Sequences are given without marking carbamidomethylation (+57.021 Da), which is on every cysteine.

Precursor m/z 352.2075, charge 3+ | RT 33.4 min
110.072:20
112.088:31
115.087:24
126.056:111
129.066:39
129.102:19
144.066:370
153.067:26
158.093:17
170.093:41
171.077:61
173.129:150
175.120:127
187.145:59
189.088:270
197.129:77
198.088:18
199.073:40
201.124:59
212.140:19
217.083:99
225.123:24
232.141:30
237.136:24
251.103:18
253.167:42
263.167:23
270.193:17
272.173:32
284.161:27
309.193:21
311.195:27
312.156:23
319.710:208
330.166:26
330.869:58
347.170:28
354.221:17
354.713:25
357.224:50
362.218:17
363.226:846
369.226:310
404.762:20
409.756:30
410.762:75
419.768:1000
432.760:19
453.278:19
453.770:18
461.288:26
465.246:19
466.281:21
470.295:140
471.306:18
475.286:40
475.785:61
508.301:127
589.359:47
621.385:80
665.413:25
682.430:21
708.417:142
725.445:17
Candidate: DTLSLRPPR
P(correct): 99%
PTMs: none | Molecular formula: C45H79N15O14 | Theoretical neutral mass: 1053.5931 Da | Precursor mass error: +7.2 ppm | Share of listed intensity explained: 72% | Measured neutral mass: 1053.601 Da
Annotated peaks:
mz,ion
112.09,R-NH3 immonium
158.09,y1-NH3
173.13,int(LS-CO)
175.12,y1
189.09,a2
199.07,b2-H2O
201.12,int(LS)
217.08,b2
263.17,y4 2+
270.19,int(LR)
272.17,y2
311.20,y5-NH3 2+
312.16,b3-H2O
319.71,y5 2+
330.17,b3
354.22,y6-H2O 2+
354.71,y6-NH3 2+
357.22,int(SLR)
363.23,y6 2+
369.23,y3
410.76,y7-H2O 2+
419.77,y7 2+
461.29,y8-H2O 2+
470.30,y8 2+
508.30,y4-NH3
621.39,y5-NH3
708.42,y6-NH3
725.45,y6

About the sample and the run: The sample material stems from Homo sapiens. Protease used: trypsin. For these spectra the fragmentation method was HCD.